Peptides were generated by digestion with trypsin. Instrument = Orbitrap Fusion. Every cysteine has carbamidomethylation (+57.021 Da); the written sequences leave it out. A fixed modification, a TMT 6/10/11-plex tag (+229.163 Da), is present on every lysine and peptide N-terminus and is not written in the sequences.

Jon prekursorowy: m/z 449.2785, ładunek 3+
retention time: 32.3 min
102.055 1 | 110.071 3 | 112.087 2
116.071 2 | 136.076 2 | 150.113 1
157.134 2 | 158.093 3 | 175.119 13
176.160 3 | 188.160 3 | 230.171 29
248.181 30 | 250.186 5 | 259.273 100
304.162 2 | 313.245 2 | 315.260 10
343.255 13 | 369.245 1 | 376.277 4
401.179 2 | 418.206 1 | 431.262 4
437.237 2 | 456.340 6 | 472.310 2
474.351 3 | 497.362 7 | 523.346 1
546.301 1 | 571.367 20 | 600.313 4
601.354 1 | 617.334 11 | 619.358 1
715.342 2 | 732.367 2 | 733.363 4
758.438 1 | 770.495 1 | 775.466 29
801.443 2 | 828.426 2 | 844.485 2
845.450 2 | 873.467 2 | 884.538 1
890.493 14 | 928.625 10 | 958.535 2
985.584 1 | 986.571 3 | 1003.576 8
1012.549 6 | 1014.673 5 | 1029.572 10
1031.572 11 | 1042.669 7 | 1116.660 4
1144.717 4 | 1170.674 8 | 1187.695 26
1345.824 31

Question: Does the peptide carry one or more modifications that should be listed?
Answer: Yes, this peptide carries deamidation on N3.

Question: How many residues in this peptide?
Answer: Number of residues: 7.

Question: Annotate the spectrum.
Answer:
- y1 +R, 175.119
- y2 +E, 304.162
- y3 +N, 418.206
- y4 +K, 775.466
- y5 +N[+0.9840], 890.493
- y6 +L, 1003.576
- b1 +I, 343.255
- b2 +L, 456.340
- b3 +N[+0.9840], 571.367
- b4 +K, 928.625
- b5 +N, 1042.669
- y1-NH3, 158.093
- y3-NH3, 401.179
- y4-NH3, 758.438
- y5-NH3, 873.467
- y5-NH3²⁺, 437.237
- a1, 315.260
- a5, 1014.673
- parent, 1345.824
- internal KNE, 601.354
- Imm-E, 102.055
- Imm-R-NH3, 112.087
- cleaved tag, 230.171

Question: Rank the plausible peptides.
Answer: ILN[+0.9840]KNER
Posterior probability: 0.99
Alternative assignments: none

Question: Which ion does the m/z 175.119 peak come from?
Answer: The peak at m/z 175.119 comes from y1, that is, the last residue (R), charge 1+.

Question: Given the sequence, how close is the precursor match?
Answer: The theoretical m/z is 449.2783, which gives an error of +0.4 ppm.

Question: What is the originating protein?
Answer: Large ribosomal subunit assembly factor BipA (bipA, O07631), residues 593 to 599.

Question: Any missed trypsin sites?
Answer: Total missed: 1 (after K4).